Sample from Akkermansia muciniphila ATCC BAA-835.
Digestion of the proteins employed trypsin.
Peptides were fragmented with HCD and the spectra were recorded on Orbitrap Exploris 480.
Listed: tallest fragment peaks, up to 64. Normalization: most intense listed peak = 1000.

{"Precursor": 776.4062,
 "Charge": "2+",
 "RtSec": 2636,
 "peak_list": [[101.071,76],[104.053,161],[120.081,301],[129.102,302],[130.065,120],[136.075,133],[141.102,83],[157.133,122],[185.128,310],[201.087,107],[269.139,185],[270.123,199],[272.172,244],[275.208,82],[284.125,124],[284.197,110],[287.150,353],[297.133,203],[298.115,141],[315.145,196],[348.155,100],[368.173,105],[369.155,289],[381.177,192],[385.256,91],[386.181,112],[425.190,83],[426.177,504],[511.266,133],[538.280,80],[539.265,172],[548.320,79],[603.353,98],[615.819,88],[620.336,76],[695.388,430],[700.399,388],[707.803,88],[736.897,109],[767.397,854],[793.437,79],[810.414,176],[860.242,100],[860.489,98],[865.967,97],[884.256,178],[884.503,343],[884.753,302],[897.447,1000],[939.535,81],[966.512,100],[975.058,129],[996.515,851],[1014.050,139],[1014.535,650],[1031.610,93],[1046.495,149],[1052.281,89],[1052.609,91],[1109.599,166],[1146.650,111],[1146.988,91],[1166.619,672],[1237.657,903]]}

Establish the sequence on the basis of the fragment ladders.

The uncharged mass of the precursor at m/z 776.4062 (2+) is 1550.798 Da.

y ions read from the C-terminal end; the starting point is water plus a proton (19.018):
y2 272.172: +253.154 = maybe P + R; order not shown
y3 385.256: +113.084 = L/I
y4 548.320: +163.064 = Y
y5 695.388: +147.068 = F
y6 810.414: +115.026 = D
y7 897.447: +87.033 = S
y8 996.515: +99.068 = V
y9 1109.599: +113.084 = L/I
y10 1166.619: +57.020 = G
y11 1237.657: +71.038 = A
Interval from the last y ion to the full peptide (MH+): 314.15 = maybe Q + W; order not shown

b ions in order from the N-terminus, measured from a proton (1.007):
b2 315.145: +314.138 = maybe Q + W; order not shown
b3 386.181: +71.036 = A

Putting the steps together: {314.138}AGLVSDFYL{253.154}. This is not a full sequence. Any L could be I.

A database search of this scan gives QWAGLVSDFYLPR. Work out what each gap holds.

The gap of 314.138 is QW, calculated 314.138.
The gap of 253.154 is PR, calculated 253.154.
Peptide mass: 1550.788 Da (calculated).

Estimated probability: 90%
Fragment matches:
- a1+, 101.071
- imm(F), 120.081
- imm(Y), 136.075
- y2+, 272.172
- a2+, 287.150
- b2-H2O+, 297.133
- b2-NH3+, 298.115
- b2+, 315.145
- b3-H2O+, 368.173
- b3-NH3+, 369.155
- y3+, 385.256
- b3+, 386.181
- b4-H2O+, 425.190
- b4-NH3+, 426.177
- b5-H2O+, 538.280
- b5-NH3+, 539.265
- y4+, 548.320
- y5+, 695.388
- p-H2O++, 767.397
- y6+, 810.414
- y7+, 897.447
- y8+, 996.515
- y9+, 1109.599
- y10+, 1166.619
- y11+, 1237.657